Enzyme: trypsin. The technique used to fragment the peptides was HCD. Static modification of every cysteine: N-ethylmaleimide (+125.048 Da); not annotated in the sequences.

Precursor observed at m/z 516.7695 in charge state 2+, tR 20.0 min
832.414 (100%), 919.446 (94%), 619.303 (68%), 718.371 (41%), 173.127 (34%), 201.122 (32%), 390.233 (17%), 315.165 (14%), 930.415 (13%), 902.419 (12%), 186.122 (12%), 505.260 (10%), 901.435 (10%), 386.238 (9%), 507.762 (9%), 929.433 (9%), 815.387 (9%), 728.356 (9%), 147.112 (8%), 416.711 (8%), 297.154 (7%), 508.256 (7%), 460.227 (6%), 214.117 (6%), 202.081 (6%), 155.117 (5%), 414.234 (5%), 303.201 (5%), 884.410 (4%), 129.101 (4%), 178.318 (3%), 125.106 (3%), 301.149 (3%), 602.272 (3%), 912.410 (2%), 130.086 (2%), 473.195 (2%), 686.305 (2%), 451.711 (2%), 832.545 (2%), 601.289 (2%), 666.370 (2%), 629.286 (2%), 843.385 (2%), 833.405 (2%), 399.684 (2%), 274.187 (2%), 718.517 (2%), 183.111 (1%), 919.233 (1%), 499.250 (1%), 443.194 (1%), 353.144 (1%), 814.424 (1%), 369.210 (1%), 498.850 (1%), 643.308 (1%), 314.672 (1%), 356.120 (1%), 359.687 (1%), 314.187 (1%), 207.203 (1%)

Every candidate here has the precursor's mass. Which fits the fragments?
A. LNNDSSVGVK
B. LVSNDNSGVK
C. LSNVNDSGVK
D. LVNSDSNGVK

C, sequence LSNVNDSGVK. Looking at matched b and y ions, we get 4 for A, 8 for B, 15 for C and 6 for D.

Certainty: 0.99
Fragment ions: y1 at 147.112, y3 at 303.201, y4 at 390.233, y5 at 505.260, y6 at 619.303, y7 at 718.371, y7²⁺ at 359.687, y8 at 832.414, y8²⁺ at 416.711, y9 at 919.446, y9²⁺ at 460.227, b2 at 201.122, b3 at 315.165, b4 at 414.234, b6 at 643.308, y1-H2O at 129.101, y1-NH3 at 130.086, y6-H2O at 601.289, y6-NH3 at 602.272, y6-H2O²⁺ at 301.149, y8-NH3 at 815.387, y9-H2O at 901.435, y9-NH3 at 902.419, y9-NH3²⁺ at 451.711, b2-H2O at 183.111, b3-H2O at 297.154, a2 at 173.127, a4 at 386.238, precursor-H2O²⁺ at 507.762, precursor-NH3²⁺ at 508.256, internal NV-CO at 186.122, internal SN at 202.081, internal NV at 214.117